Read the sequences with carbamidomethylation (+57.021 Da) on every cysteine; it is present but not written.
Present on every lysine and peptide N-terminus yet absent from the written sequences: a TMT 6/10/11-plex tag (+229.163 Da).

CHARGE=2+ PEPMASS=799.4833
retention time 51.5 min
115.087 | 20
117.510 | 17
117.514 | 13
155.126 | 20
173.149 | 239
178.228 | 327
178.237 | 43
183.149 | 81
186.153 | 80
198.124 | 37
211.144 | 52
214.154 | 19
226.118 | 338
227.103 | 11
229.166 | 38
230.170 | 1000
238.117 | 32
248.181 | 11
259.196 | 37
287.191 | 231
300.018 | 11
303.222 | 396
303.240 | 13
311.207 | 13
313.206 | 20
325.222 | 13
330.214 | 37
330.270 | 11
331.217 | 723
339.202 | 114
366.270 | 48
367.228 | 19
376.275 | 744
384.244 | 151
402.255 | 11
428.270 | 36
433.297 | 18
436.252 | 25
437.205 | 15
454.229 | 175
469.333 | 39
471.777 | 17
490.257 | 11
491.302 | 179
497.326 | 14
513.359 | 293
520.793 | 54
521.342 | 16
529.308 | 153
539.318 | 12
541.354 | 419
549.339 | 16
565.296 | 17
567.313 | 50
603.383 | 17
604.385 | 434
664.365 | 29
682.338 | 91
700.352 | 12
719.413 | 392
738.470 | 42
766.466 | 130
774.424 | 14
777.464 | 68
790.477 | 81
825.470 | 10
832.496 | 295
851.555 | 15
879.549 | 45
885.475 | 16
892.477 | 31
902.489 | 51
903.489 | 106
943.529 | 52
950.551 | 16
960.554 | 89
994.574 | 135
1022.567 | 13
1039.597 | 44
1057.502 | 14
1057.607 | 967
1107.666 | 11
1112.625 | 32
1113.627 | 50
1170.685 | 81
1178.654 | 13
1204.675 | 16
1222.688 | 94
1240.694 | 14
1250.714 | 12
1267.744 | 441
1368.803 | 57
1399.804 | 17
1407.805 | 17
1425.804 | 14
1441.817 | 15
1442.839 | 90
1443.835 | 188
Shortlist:
* TPLPQIDLDK, 0.99
Mods: only the fixed ones
Intensity explained: 77%
Bond coverage: 9 of 9
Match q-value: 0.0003
From protein: Serine/threonine-protein phosphatase 4 regulatory subunit 1 (Ppp4r1, Q8VI02)
Residues: 458-467
Neutral mass: 1596.952 Da
Order taken from the database: none
Peak labels:
ion	m/z
internal PL-CO	183.15
internal PQ-CO	198.12
internal PL	211.14
internal PQ	226.12
intact tag	230.17
a1	303.22
b1	331.22
internal LPQ	339.20
y1	376.28
b2	428.27
internal PLPQ	436.25
internal PQID	454.23
y6-H2O 2+	471.78
y2	491.30
a3	513.36
y7-NH3 2+	520.79
y7 2+	529.31
b3	541.35
internal PLPQI	549.34
internal PQIDL	567.31
y3	604.39
internal PLPQID	664.37
internal PQIDLD	682.34
y4	719.41
a5	738.47
b5	766.47
precursor-H2O 2+	790.48
y5	832.50
a6	851.56
b6	879.55
y6-NH3	943.53
y6	960.55
b7	994.57
y7-H2O	1039.60
y7	1057.61
b8	1107.67
y8	1170.69
b9-H2O	1204.68
b9	1222.69
y9-NH3	1250.71
y9	1267.74

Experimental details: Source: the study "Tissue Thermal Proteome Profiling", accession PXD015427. Material from Rattus norvegicus was analysed. Digestion: trypsin. Setup: Q Exactive, HCD.